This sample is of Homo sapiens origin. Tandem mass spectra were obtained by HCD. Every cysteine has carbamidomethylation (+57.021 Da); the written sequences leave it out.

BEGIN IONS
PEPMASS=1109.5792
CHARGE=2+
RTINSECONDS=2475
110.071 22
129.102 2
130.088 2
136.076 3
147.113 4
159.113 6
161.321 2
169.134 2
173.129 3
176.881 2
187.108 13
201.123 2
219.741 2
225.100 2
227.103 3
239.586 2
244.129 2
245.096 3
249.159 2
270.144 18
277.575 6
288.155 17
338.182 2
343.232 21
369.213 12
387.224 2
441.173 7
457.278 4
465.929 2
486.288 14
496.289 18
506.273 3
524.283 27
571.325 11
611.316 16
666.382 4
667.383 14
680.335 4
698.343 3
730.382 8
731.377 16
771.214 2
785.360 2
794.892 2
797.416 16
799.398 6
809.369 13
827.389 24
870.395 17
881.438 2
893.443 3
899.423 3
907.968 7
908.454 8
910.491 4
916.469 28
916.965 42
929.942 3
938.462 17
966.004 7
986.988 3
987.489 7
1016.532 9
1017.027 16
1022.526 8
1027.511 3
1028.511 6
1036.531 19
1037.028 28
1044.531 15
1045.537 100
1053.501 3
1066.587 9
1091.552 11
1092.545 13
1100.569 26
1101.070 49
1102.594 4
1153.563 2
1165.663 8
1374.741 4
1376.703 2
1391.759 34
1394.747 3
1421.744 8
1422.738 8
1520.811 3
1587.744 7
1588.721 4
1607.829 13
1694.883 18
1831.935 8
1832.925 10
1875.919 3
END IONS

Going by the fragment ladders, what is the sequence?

Since the precursor at m/z 1109.5792 has charge 2+, its neutral mass is 2217.144 Da.

In the y series, reading runs from the C-terminus and begins at water plus a proton (19.018):
y1 147.113: +128.095 = K
y3 343.232: +196.119 = maybe P + V; order not shown
y4 457.278: +114.046 = N
y5 571.325: +114.047 = N
y7 797.416: +226.091 = maybe E + P; order not shown
y8 910.491: +113.075 = L/I
y9 1066.587: +156.096 = R
y10 1165.663: +99.076 = V
y12 1391.759: +226.096 = maybe E + P; order not shown
y13 1520.811: +129.052 = E
y14 1607.829: +87.018 = S
y16 1831.935: +224.106 = maybe H + S; order not shown
Step from the last y ion to MH+: 386.22 = residues left unassigned

b ladder, starting at 1.007 for a proton, read from the N-terminus:
b2 187.108: +186.101 = maybe S + V; order not shown
b3 288.155: +101.047 = T
b4 387.224: +99.069 = V
b5 524.283: +137.059 = H
b6 611.316: +87.033 = S
b7 698.343: +87.027 = S
b8 827.389: +129.046 = E
b10 1053.501: +226.112 = maybe E + P; order not shown
b ion 1421.744: +368.243 = residues left unassigned
b ion 1875.919: +454.175 = residues left unassigned
MH+ less water exceeds the last b ion by 324.22, corresponding to residues left unassigned

Putting the steps together: (186.101 Da)TVHSSE(226.112 Da)VRL(226.091 Da)NN(196.119 Da)K. This is not a full sequence. Mass does not tell L from I, so L stands for either.

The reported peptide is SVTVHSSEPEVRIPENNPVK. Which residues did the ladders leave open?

- SV: calculated 186.100, observed 186.101
- PE: calculated 226.095, observed 226.112
- PE: calculated 226.095, observed 226.091
- PV: calculated 196.121, observed 196.119
Calculated mass 2217.139 Da; observed 2217.144 Da.

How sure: almost certain, 99%
Peak annotations: {"imm. H": 110.071, "y1-H2O": 129.102, "y1-NH3": 130.088, "y1": 147.113, "a2": 159.113, "internal VT-CO": 173.129, "b2": 187.108, "internal VT": 201.123, "internal HS": 225.100, "internal EP": 227.103, "b3-H2O": 270.144, "b3": 288.155, "internal TVH": 338.182, "y3": 343.232, "b4-H2O": 369.213, "b4": 387.224, "internal HSSE": 441.173, "y4": 457.278, "a5": 496.289, "b5-H2O": 506.273, "b5": 524.283, "y5": 571.325, "b6": 611.316, "b7-H2O": 680.335, "b7": 698.343, "y7": 797.416, "a8": 799.398, "b8-H2O": 809.369, "b8": 827.389, "b16^2": 881.438, "y16-NH3^2": 907.968, "y8": 910.491, "y16^2": 916.469, "y16^2 M+1": 916.965, "b17-NH3^2": 929.942, "b17^2": 938.462, "y17^2": 966.004, "b18^2": 986.988, "b18^2 M+1": 987.489, "y18^2": 1016.532, "y18^2 M+1": 1017.027, "b19-H2O^2": 1027.511, "b19^2": 1036.531, "b19^2 M+1": 1037.028, "b10": 1053.501, "y9": 1066.587, "p-H2O^2": 1100.569, "p-NH3^2": 1101.070, "y10": 1165.663, "y12-NH3": 1374.741, "y12": 1391.759, "b13": 1421.744, "b13 M+1": 1422.738, "y13": 1520.811, "y14": 1607.829, "y15": 1694.883, "y16": 1831.935, "y16 M+1": 1832.925, "b17": 1875.919}